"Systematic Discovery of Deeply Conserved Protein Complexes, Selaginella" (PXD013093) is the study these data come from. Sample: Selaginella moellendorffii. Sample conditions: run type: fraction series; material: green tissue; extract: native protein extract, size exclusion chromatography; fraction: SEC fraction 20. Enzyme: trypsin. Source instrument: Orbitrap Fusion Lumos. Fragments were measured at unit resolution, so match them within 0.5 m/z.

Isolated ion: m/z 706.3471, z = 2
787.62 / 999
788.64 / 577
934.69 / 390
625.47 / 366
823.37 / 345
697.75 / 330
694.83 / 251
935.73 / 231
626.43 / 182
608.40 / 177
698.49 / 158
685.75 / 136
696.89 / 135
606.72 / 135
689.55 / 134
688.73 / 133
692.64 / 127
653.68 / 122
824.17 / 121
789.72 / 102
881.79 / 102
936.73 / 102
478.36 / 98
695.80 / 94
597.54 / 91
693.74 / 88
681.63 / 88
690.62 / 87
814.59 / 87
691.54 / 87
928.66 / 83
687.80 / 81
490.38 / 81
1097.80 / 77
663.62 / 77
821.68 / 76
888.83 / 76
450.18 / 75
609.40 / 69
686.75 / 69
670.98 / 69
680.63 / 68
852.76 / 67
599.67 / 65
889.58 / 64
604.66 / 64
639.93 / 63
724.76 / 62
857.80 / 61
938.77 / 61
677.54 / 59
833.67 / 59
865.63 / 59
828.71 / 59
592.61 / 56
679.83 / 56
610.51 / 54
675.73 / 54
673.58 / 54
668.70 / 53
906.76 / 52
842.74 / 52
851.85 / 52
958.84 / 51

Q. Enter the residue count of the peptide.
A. Residues: 12.

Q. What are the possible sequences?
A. AENYFPSLSLDR
Match probability: 0.99

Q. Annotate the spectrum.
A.
- y7, 787.62
- y7 isotope, 788.64
- y8, 934.69
- b5, 625.47
- p-H2O++, 697.75
- y8 isotope, 935.73
- b5 isotope, 626.43
- b5-NH3, 608.40
- y10++, 606.72
- b4, 478.36
- a5 or y10-H2O++, 597.54
- y4, 490.38
- y9, 1097.80
- b5-NH3 isotope, 609.40
- y6-NH3, 673.58